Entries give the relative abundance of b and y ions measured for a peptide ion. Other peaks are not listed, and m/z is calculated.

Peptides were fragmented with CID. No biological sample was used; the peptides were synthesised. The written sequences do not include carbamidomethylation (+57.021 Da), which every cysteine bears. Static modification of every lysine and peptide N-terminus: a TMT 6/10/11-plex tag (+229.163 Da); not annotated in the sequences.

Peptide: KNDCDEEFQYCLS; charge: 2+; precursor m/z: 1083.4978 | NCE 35
379.165=1 <y3>|542.228=2 <y4>
587.428=6 <b1>|610.803=7 <b6 2+>
670.286=1 <y5>|701.471=3 <b2>
748.858=17 <b8 2+>|812.888=86 <b9 2+>
816.498=40 <b3>|817.355=10 <y6>
894.419=72 <b10 2+>|974.435=100 <b11 2+>
976.529=7 <b4>|1030.977=43 <b12 2+>
1091.556=20 <b5>|1220.598=7 <b6>
1349.641=13 <b7>|1350.498=11 <y10>
1496.709=14 <b8>|1624.768=10 <b9>
1787.831=7 <b10>

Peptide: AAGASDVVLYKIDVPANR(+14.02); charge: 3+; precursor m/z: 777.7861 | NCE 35
301.207=3 <b1>|372.244=2 <b2>
429.266=2 <b3>|471.267=9 <y4>
500.303=2 <b4>|570.336=38 <y5>
578.356=3 <y8 2+>|587.335=1 <b5>
659.888=3 <y9 2+>|685.363=7 <y6>
702.362=17 <b6>|716.430=4 <y10 2+>
765.964=2 <y11 2+>|767.456=9 <b11 2+>
798.447=5 <y7>|801.430=6 <b7>
815.498=17 <y12 2+>|823.998=5 <b12 2+>
873.012=2 <y13 2+>|881.511=100 <b13 2+>
900.499=7 <b8>|916.528=4 <y14 2+>
931.045=26 <b14 2+>|952.046=1 <y15 2+>
980.557=6 <y16 2+>|1013.583=5 <b9>
1015.090=3 <b16 2+>|1016.075=6 <y17 2+>
1072.112=4 <b17 2+>|1155.705=3 <y8>
1176.646=2 <b10>|1318.768=2 <y9>
1431.852=1 <y10>

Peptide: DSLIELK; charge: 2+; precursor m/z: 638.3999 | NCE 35
345.197=56 <b1>|376.276=57 <y1>
432.229=34 <b2>|489.360=100 <y2>
545.313=72 <b3>|618.402=74 <y3>
658.397=55 <b4>|731.486=62 <y4>
787.440=90 <b5>|844.570=26 <y5>
900.524=38 <b6>|931.603=49 <y6>

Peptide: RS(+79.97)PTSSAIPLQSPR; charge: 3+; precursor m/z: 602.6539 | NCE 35
175.119=4 <y1>|193.639=2 <b1 2+>
272.172=3 <y2>|277.138=7 <b2 2+>
300.677=2 <y5 2+>|325.665=2 <b3 2+>
349.203=11 <y6 2+>|359.204=6 <y3>
376.189=39 <b4 2+>|386.271=5 <b1>
405.745=4 <y7 2+>|419.705=3 <b5 2+>
441.264=6 <y8 2+>|463.221=6 <b6 2+>
484.780=4 <y9 2+>|487.262=14 <y4>
498.739=13 <b7 2+>|528.296=4 <y10 2+>
553.270=41 <b2>|555.281=55 <b8 2+>
578.820=14 <y11 2+>|627.346=13 <y12 2+>
650.322=3 <b3>|660.350=6 <b10 2+>
697.399=100 <y6>|710.845=3 <y13 2+>
724.379=6 <b11 2+>|751.370=5 <b4>
767.895=12 <b12 2+>|810.483=11 <y7>
816.421=17 <b13 2+>|838.402=2 <b5>
881.520=8 <y8>|968.552=11 <y9>
996.471=1 <b7>|1055.584=6 <y10>
1109.555=4 <b8>|1253.685=2 <y12>

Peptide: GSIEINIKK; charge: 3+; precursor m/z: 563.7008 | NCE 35
287.192=5 <b1>|367.270=11 <y2 2+>
374.224=11 <b2>|376.276=26 <y1>
423.812=21 <y3 2+>|480.834=21 <y4 2+>
487.308=16 <b3>|537.376=100 <y5 2+>
601.897=11 <y6 2+>|616.350=53 <b4>
657.413=42 <b8 2+>|658.439=26 <y7 2+>
701.955=11 <y8 2+>|729.434=16 <b5>
733.534=16 <y2>|843.477=16 <b6>
956.561=5 <b7>|960.661=5 <y4>

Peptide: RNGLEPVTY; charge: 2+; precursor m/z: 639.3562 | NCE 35
283.129=19 <y2>|335.714=2 <b4 2+>
386.271=16 <b1>|400.235=63 <b5 2+>
448.761=28 <b6 2+>|479.250=23 <y4>
498.295=75 <b7 2+>|500.314=24 <b2>
548.819=100 <b8 2+>|557.336=31 <b3>
608.293=21 <y5>|670.420=10 <b4>
778.398=1 <y7>|799.462=57 <b5>
892.441=1 <y8>|896.515=2 <b6>
995.584=22 <b7>|1096.631=1 <b8>

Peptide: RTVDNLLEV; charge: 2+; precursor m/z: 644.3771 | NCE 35
247.129=1 <y2>|360.213=1 <y3>
386.271=1 <b1>|408.232=5 <b5 2+>
464.774=19 <b6 2+>|473.297=5 <y4>
521.316=28 <b7 2+>|585.838=100 <b8 2+>
586.387=60 <b3>|587.340=14 <y5>
701.414=15 <b4>|702.367=5 <y6>
815.457=3 <b5>|928.541=6 <b6>
1041.625=10 <b7>

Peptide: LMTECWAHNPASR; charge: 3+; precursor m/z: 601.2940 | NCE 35
175.119=3 <y1>|333.188=3 <y3>
341.175=24 <y6 2+>|343.254=11 <b1>
376.694=11 <y7 2+>|430.241=89 <y4>
469.733=11 <y8 2+>|474.295=11 <b2>
544.284=97 <y5>|549.749=30 <y9 2+>
575.342=16 <b3>|614.270=3 <y10 2+>
629.799=43 <b8 2+>|664.794=14 <y11 2+>
681.343=89 <y6>|686.821=100 <b9 2+>
704.385=46 <b4>|730.314=11 <y12 2+>
735.347=8 <b10 2+>|752.380=41 <y7>
770.866=11 <b11 2+>|814.382=11 <b12 2+>
864.416=49 <b5>|938.459=8 <y8>
1050.495=11 <b6>|1121.532=35 <b7>